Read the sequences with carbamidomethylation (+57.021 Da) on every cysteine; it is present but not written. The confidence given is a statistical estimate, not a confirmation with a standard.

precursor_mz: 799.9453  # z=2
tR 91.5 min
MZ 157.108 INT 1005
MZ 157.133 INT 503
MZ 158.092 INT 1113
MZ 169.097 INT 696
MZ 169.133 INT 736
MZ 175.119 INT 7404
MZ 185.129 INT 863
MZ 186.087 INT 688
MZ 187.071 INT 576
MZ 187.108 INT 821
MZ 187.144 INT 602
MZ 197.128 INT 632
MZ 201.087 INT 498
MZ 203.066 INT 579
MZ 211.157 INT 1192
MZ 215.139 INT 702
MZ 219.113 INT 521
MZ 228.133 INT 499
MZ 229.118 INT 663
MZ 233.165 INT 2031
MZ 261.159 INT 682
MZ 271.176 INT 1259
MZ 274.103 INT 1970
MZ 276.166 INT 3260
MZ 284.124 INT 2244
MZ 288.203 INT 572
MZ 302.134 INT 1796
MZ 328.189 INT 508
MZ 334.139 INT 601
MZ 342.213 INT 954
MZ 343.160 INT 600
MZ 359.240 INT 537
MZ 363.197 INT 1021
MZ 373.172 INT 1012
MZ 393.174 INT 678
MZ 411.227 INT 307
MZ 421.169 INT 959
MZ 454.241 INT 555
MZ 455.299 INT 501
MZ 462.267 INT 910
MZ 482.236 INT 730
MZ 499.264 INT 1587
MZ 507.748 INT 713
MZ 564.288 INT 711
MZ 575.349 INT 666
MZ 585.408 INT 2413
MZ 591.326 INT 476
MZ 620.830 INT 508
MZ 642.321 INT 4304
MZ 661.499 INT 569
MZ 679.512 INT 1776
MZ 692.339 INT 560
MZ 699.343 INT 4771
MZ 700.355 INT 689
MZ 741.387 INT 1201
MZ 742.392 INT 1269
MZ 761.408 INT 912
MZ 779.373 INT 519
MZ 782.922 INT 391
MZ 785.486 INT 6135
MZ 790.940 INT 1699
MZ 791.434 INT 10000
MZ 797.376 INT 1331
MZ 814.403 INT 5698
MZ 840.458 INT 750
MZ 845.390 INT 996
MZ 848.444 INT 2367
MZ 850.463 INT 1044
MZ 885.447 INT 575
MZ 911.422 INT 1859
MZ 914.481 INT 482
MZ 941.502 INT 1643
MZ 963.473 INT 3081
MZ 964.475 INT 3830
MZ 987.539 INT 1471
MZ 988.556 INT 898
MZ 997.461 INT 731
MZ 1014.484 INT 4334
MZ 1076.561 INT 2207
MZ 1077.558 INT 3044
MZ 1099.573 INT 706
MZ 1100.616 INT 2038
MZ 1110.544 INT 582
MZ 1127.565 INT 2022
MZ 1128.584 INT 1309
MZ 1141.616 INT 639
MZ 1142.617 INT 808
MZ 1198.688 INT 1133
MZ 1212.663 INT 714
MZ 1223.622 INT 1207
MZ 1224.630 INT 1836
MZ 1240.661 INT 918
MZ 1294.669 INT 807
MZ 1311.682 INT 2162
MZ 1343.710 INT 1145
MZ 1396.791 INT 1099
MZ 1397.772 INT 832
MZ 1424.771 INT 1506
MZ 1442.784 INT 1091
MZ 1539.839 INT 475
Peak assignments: {"157.108": "y1-H2O", "157.133": "int LA-CO", "158.092": "y1-NH3", "175.119": "y1", "185.129": "int LA", "187.071": "int DA", "201.087": "int AE", "203.066": "int SD", "271.176": "y2-NH3", "274.103": "int SDA", "288.203": "y2", "342.213": "y3-NH3", "343.160": "int VNE", "359.240": "y3", "455.299": "y4-NH3", "482.236": "b4-NH3", "499.264": "b4", "507.748": "b9 2+", "564.288": "b10 2+", "585.408": "y5", "620.830": "b11 2+", "785.486": "y7", "790.940": "parent-H2O 2+", "791.434": "parent-NH3 2+", "797.376": "b7-NH3", "814.403": "b7", "885.447": "b8", "987.539": "y9", "997.461": "b9-NH3", "1014.484": "b9", "1099.573": "a10", "1100.616": "y10", "1110.544": "b10-NH3", "1127.565": "b10", "1212.663": "a11", "1223.622": "b11-NH3", "1240.661": "b11", "1294.669": "b12-NH3", "1311.682": "b12", "1343.710": "y12", "1424.771": "b13", "1442.784": "y13"}
Peptide call: RVNELSDAEILAIR (99%)
Molecular formula: C68H119N21O23 | Theoretical neutral mass: 1597.8788 Da | Precursor error: -1.7 ppm | Intensity explained: 50% | Backbone bonds with an ion: 11 of 13 | From protein: Small ribosomal subunit protein uS13 (rpsM, Q5LW34) | Position in protein: 44-57 | Stretches of unproven order: N3-E4, S6-D7
Likely interfering peptide: VSDAFLDSGEIVSTR [z=2] - b2 187.108, y2 276.166, b3 302.134, y3 363.197, b4 373.172, y4 462.267, y5 575.349, y8 848.444, y9 963.473, y10 1076.561

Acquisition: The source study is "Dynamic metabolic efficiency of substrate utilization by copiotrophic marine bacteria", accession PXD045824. Species in the dataset: Alteromonas macleodii and Ruegeria pomeroyi DSS-3. The sample: strain: DSS-3; material: cells; medium: acetate. The protein sample was treated with trypsin for digestion. Analysis was carried out on Orbitrap Fusion.